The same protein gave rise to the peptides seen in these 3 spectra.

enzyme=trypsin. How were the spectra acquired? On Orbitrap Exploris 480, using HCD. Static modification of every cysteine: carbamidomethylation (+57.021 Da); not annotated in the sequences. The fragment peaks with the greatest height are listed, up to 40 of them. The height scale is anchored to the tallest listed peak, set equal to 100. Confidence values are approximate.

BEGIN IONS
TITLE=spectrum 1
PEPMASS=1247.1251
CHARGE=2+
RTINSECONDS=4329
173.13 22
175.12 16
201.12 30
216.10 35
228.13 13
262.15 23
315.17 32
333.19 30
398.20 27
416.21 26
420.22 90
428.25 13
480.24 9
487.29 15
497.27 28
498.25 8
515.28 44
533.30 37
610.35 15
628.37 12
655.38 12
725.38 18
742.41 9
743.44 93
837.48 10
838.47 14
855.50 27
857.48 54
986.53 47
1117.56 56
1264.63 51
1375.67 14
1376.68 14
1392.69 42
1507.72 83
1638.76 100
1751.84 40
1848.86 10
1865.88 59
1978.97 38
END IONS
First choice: SISQVLNLMDQFMENPLLSASR (99%)
Assignments:
1638.76,y14
743.44,y7
420.22,y4
1507.72,b13
1865.88,y16
1117.56,y10
857.48,y8
1264.63,y11
986.53,b9
515.28,b5
1392.69,y12
1751.84,y15
1978.97,y17
533.30,y5
216.10,internal-SQ
315.17,internal-SQV
201.12,b2
333.19,y3
497.27,b5-H2O
398.20,b4-H2O
855.50,b8
416.21,b4
262.15,y2
173.13,a2
725.38,b7-NH3
175.12,y1
610.35,b6-H2O
487.29,a5
838.47,b8-NH3
1376.68,b12
1375.67,y12-NH3
228.13,internal-QV
428.25,internal-ISQV
628.37,b6
837.48,b8-H2O
1848.86,y16-NH3
742.41,b7
498.25,b5-NH3

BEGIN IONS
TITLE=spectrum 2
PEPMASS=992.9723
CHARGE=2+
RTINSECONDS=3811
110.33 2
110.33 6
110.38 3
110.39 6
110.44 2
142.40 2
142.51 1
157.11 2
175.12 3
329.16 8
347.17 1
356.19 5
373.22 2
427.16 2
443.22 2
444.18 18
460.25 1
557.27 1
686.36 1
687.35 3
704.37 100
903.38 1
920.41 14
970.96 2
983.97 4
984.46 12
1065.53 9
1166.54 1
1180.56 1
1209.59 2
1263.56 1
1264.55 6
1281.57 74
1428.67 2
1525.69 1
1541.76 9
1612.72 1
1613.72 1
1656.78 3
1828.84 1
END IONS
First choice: RGDDIFTDVFDPFSPTR (99%)
Assignments:
704.37,y6
1281.57,b11
444.18,b4
920.41,b8
984.46,prec-NH3^2+
1065.53,y9
1541.76,y13
329.16,b3
1264.55,b11-NH3
356.19,y3-NH3
983.97,prec-H2O^2+
175.12,y1
1656.78,y14
687.35,y6-NH3
157.11,y1-H2O
427.16,b4-NH3
443.22,y4-NH3
373.22,y3
1428.67,y12
903.38,b8-NH3
1166.54,b10
1613.72,b14 isotope
1612.72,b14
460.25,y4
1263.56,b11-H2O
1828.84,y16
557.27,b5
1525.69,b13
1180.56,y10
686.36,y6-H2O

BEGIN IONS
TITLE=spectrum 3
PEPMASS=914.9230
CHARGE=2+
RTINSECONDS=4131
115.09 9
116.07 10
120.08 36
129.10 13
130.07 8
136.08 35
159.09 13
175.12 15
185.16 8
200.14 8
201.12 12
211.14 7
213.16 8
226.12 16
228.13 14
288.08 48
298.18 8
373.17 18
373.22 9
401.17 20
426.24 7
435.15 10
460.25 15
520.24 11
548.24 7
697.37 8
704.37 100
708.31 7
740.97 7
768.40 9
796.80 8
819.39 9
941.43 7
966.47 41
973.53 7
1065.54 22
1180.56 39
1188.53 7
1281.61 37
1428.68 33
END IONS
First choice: GDDIFTDVFDPFSPTR (99%)
Assignments:
704.37,y6
288.08,b3
966.47,y8
1180.56,y10
1281.61,y11
120.08,imm F
1428.68,y12
1065.54,y9
401.17,b4
373.17,a4
460.25,y4
175.12,y1
520.24,a5
373.22,y3
819.39,y7
548.24,b5

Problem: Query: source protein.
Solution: (rape) hypothetical protein (DARMORV10_C01P20640.1, A0A816RB81, Brassica napus).

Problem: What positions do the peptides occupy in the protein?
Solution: RGDDIFTDVFDPFSPTR (62-78), GDDIFTDVFDPFSPTR (63-78), SISQVLNLMDQFMENPLLSASR (79-100).

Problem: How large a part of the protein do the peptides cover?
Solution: 39 of its 213 residues (18%).